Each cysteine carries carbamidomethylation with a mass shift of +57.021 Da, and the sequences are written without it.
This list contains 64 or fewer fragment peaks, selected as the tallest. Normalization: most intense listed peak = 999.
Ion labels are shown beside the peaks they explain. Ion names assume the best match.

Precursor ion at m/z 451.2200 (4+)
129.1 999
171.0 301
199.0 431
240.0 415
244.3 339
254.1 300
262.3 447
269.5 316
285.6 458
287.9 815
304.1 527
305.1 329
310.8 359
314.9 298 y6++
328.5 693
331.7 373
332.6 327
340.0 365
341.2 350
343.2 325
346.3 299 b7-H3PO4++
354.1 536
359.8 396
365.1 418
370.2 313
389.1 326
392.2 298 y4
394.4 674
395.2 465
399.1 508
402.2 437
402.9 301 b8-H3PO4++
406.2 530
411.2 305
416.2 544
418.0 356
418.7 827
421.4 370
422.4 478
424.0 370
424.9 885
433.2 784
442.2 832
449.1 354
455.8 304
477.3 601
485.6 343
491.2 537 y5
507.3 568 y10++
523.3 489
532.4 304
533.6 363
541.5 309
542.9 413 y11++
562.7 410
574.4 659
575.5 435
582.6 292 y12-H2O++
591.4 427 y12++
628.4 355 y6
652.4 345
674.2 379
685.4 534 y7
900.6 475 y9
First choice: KTHSS(ph)PALSQGHVTGSK (possible); KTHS(ph)SPALSQGHVTGSK (unlikely); KT(ph)HSSPALSQGHVTGSK (unlikely)

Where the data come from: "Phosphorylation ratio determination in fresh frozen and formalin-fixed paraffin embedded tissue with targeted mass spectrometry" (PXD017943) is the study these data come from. Source species: Homo sapiens. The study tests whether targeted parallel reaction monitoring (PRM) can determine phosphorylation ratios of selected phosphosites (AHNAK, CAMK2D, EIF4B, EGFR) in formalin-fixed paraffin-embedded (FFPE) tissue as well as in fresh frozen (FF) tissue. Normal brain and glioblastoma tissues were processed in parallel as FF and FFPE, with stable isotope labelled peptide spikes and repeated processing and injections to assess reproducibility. The sample: material: formalin-fixed paraffin-embedded brain tissue; clinical group: glioblastoma multiforme. Mass spectrometer: Orbitrap Fusion Lumos. Fragment m/z values are accurate only to about 0.5.